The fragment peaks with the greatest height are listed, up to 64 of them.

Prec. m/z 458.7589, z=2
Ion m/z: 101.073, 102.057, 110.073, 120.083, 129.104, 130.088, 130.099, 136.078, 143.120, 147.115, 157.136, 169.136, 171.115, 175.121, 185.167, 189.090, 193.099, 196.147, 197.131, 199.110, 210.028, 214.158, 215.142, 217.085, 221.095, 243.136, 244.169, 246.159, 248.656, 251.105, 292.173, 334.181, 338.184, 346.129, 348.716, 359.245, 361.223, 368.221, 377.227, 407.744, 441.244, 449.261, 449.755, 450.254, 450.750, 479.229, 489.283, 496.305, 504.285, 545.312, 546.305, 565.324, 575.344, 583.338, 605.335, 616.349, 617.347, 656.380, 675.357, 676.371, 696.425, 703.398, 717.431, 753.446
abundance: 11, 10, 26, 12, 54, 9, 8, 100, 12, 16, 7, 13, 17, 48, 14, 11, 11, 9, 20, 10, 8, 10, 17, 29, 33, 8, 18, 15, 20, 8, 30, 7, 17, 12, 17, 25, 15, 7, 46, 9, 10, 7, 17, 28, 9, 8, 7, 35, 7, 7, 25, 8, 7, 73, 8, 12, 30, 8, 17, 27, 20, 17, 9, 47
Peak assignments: 110.07 (H immonium); 136.08 (Y immonium); 143.12 (GL-CO internal); 171.12 (GL internal); 175.12 (y1); 193.10 (a2); 221.10 (b2); 246.16 (y2); 248.66 (y4²⁺); 292.17 (y5²⁺); 334.18 (b3); 338.18 (LSH internal); 348.72 (y6²⁺); 359.25 (y3); 368.22 (y7-H2O²⁺); 377.23 (y7²⁺); 449.76 (precursor-H2O²⁺); 496.31 (y4); 565.32 (y5-H2O); 583.34 (y5); 696.43 (y6); 753.45 (y7)
Peptide matches:
#1 YGLSHLAR (prob. 99%)
Modified residues: none
Formula: C41H65N13O11
Precursor error: +11.5 ppm
Share of listed intensity explained: 52%
Bond coverage: 7 of 7
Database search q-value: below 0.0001
Precursor neutral mass: 915.503 Da
Order taken from the database: none

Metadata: Experimental condition: material: bacterial cells; medium: meat simulation medium; time: exponential growth phase. Proteins were cut into peptides with trypsin. The mass spectrometer used was Q Exactive HF-X, with HCD as the fragmentation method.